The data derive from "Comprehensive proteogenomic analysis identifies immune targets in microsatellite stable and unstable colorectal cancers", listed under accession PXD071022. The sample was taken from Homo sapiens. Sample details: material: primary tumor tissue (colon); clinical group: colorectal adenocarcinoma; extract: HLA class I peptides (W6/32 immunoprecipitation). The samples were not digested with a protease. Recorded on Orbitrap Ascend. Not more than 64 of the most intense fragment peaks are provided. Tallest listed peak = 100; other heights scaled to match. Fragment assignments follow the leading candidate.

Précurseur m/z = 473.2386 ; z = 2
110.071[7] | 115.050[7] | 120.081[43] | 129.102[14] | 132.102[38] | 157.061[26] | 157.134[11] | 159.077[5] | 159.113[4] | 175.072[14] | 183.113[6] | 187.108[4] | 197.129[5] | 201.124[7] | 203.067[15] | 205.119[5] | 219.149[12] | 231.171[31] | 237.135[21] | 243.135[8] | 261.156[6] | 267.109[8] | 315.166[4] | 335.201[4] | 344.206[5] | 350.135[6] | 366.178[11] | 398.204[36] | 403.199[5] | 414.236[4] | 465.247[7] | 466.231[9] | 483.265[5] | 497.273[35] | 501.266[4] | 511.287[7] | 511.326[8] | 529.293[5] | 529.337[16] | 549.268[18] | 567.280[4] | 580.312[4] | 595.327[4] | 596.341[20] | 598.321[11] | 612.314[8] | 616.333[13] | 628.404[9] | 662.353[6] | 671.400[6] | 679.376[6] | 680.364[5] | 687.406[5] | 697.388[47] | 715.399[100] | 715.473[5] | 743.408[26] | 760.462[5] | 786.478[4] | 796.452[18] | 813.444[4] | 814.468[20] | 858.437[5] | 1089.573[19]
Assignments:
110.071 → Imm-H
120.081 → Imm-F
132.102 → y1
175.072 → a2
203.067 → b2
243.135 → y2-H2O
350.135 → b3
366.178 → internal VHE
398.204 → y3
465.247 → internal VVHE
497.273 → y4
596.341 → y5
743.408 → y6
858.437 → y7
Sequence: SDFVVHEI (0.99)
Modifications: none; Monoisotopic mass: 944.4603 Da; Mass error: +2.4 ppm; Intensity explained: 32%; Cleavages seen: 6 of 7; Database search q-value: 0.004; Protein: Pseudouridylate synthase 7 homolog (PUS7, Q96PZ0); Measured neutral mass: 944.463 Da; Residues the ladder does not order: H6-E7